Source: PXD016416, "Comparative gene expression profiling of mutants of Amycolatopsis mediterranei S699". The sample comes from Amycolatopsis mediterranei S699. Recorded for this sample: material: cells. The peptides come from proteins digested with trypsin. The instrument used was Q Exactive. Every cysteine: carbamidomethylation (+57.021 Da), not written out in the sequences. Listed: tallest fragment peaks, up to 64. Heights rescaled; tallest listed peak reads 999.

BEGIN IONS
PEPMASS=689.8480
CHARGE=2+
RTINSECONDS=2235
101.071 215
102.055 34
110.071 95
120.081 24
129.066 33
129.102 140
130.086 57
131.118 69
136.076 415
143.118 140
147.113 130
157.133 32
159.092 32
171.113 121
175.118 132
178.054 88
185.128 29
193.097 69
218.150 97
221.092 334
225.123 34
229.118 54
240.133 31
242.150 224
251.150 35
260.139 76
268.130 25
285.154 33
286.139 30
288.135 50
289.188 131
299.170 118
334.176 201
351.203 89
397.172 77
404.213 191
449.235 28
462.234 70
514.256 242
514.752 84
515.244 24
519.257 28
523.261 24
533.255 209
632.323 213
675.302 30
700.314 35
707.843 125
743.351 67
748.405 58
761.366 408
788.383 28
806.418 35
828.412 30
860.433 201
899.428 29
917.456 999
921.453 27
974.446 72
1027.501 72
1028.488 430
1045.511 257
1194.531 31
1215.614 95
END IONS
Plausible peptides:
1) YGIQGVEVEDAAK: confident, 99%
Mods: none
Elemental formula: C60H95N15O22
Monoisotopic mass: 1377.6776 Da
Intensity explained: 78%
Backbone bonds with an ion: 12 of 12
From protein: Pyrroline-5-carboxylate reductase (proC, A0A9R0U5X6)
Position in protein: 47-59
Stretches of unproven order: none
Marked peaks:
147.11 y1
218.15 y2
289.19 y3
404.21 y4
533.26 y5
632.32 y6
761.37 y7
860.43 y8
917.46 y9
1045.51 y10
523.26 y10++
1215.61 y12
221.09 b2
334.18 b3
462.23 b4
519.26 b5
129.10 y1-H2O
130.09 y1-NH3
515.24 y5-H2O
743.35 y7-H2O
1027.50 y10-H2O
1028.49 y10-NH3
514.26 y10-H2O++
514.75 y10-NH3++
193.10 a2
143.12 int. GI-CO
171.11 int. GI
229.12 int. VE
268.13 int. GVE-H2O
285.15 int. QGV
286.14 int. GVE
299.17 int. GIQ
101.07 Q immonium
102.06 E immonium
136.08 Y immonium
Apparently also in the isolation window: ALGYGELDAEANR, 2+, precursor 689.83. Ions: y1 175.12, b2 185.13, b3 242.15, y6 675.30, y7 788.38, y9 974.45, y11 1194.53